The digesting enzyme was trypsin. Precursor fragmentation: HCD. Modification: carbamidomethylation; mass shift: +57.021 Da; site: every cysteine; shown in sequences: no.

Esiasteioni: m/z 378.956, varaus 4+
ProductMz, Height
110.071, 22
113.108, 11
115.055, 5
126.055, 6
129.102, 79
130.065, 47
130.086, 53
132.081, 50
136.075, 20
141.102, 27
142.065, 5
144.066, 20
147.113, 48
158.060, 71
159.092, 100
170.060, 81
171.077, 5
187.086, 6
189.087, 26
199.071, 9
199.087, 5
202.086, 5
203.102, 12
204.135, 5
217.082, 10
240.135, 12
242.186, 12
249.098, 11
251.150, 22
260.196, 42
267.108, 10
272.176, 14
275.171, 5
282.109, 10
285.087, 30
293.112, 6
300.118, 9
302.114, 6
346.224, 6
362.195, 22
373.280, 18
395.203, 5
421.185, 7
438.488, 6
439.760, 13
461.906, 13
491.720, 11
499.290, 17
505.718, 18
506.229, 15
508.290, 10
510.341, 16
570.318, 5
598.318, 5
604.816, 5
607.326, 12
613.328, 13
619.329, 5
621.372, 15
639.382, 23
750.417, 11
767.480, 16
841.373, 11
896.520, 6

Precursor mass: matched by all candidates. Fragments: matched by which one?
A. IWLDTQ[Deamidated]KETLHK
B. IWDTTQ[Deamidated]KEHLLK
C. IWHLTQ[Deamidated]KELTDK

Answer: B

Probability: 0.99
Fragment annotation: 147.113 is y1 +K | 260.196 is y2 +L | 373.280 is y3 +L | 510.341 is y4 +H | 639.382 is y5 +E | 767.480 is y6 +K | 896.520 is y7 +Q[Deamidated] | 499.290 is y8²⁺ +T | 607.326 is y10²⁺ +DT | 129.102 is y1-H2O | 130.086 is y1-NH3 | 242.186 is y2-H2O | 621.372 is y5-H2O | 439.760 is y7-H2O²⁺ | 598.318 is y10-H2O²⁺ | 272.176 is a2 | 395.203 is internal KEH | 508.290 is internal KEHL | 110.071 is Imm-H | 159.092 is Imm-W